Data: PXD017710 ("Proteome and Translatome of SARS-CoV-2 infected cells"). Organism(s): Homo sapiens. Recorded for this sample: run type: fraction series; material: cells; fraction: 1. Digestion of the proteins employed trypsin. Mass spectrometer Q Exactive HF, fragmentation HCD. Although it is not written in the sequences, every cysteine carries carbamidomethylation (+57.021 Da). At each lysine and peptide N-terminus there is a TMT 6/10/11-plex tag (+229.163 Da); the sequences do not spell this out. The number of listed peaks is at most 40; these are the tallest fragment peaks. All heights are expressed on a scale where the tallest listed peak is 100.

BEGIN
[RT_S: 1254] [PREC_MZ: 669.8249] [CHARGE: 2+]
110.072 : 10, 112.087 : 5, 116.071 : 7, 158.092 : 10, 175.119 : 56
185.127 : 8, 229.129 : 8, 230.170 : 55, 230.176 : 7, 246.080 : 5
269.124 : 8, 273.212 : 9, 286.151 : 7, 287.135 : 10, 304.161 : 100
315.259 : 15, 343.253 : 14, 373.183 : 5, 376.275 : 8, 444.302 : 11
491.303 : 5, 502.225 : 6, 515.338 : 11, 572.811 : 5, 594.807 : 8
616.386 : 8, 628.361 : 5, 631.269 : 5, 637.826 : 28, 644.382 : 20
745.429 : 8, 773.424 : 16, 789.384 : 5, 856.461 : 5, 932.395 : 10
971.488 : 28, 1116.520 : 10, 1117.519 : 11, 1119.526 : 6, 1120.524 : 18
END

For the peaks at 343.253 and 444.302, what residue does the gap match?
A difference of 101.049 is observed; it matches threonine (T), residue mass 101.048.

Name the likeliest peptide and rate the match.
  LTAEEM[Oxidation]DER, 99%

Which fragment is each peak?
y2 304.161 | y1 175.119 | tag ion 230.170 | prec-CH4SO++ 637.826 | b7-CH4SO 971.488 | b4 644.382 | b5 773.424 | a1 315.259 | b1 343.253 | b3 515.338 | b2 444.302 | y1-NH3 158.092 | y8-CH4SO 932.395 | y2-NH3 287.135 | a5 745.429 | a4 616.386 | y2-H2O 286.151 | y4-CH4SO 502.225 | b6-CH4SO 856.461 | immonium R-NH3 112.087 | y5-CH4SO 631.269

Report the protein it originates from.
Ras GTPase-activating-like protein IQGAP1 (IQGAP1, P46940), residues 26 to 34.